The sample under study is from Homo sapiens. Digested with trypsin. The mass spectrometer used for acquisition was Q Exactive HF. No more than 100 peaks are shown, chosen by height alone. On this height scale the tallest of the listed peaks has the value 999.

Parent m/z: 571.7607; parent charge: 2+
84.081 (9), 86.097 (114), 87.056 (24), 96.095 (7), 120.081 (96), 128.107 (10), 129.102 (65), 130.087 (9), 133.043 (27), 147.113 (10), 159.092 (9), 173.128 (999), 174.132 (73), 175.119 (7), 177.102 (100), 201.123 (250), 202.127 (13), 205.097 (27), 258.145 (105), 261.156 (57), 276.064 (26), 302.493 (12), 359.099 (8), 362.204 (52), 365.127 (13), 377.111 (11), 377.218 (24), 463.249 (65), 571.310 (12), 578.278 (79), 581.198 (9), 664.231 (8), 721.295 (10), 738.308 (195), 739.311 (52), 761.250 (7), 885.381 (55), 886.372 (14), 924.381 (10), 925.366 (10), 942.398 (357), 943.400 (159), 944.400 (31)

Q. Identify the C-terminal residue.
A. Lysine, K.

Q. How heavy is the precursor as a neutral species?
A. Result 1141.507 Da; calc: (m/z − 1.00728) × 2.

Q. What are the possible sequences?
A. SLGFC(cam)DTTNK
Confidence in the match: 0.99

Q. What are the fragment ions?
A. 84.081 imm K-NH3 | 86.097 imm L/I | 87.056 imm N | 120.081 imm F | 129.102 y1-H2O | 130.087 y1-NH3 | 133.043 imm C(cam) | 147.113 y1 | 173.128 a2 | 174.132 a2 isotope | 177.102 int GF-CO | 201.123 b2 | 202.127 b2 isotope | 205.097 int GF | 258.145 b3 | 261.156 y2 | 276.064 int C(cam)D | 359.099 int C(cam)DT-H2O | 362.204 y3 | 365.127 int GFC(cam) | 377.111 int C(cam)DT | 463.249 y4 | 578.278 y5 | 738.308 y6 | 739.311 y6 isotope | 885.381 y7 | 924.381 y8-H2O | 925.366 y8-NH3 | 942.398 y8 | 943.400 y8 isotope | 944.400 y8 2nd isotope

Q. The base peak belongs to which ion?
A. What appears at m/z 173.128 is a2, namely the first 2 residues (SL), charge 1+, minus CO.

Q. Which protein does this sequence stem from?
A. Complement C1q subcomponent subunit A (C1QA, P02745), residues 186 to 195.

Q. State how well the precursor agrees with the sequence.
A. With a calculated m/z of 571.7610, the error comes to -0.5 ppm.